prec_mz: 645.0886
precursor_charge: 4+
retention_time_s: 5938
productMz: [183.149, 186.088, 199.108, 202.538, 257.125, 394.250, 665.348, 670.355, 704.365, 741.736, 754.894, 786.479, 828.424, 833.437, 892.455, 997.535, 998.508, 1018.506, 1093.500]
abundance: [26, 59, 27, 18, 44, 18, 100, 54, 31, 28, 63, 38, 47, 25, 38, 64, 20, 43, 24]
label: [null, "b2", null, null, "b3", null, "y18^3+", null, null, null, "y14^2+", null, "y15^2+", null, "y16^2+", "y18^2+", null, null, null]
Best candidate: NAAVIDPLQFHMGVDRPGVTNVAR (prob. 90%)
Modified residues: none
Monoisotopic mass: 2576.3282 Da
Intensity explained: 54%
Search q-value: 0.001
Protein's organism: Mus musculus
Stretches of unproven order: N1-A2, V4-D6, P7-L8, H11-R24

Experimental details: Species of origin: Mus musculus. Digested with trypsin. Fragmentation was carried out by HCD, with Orbitrap Exploris 480 as the instrument.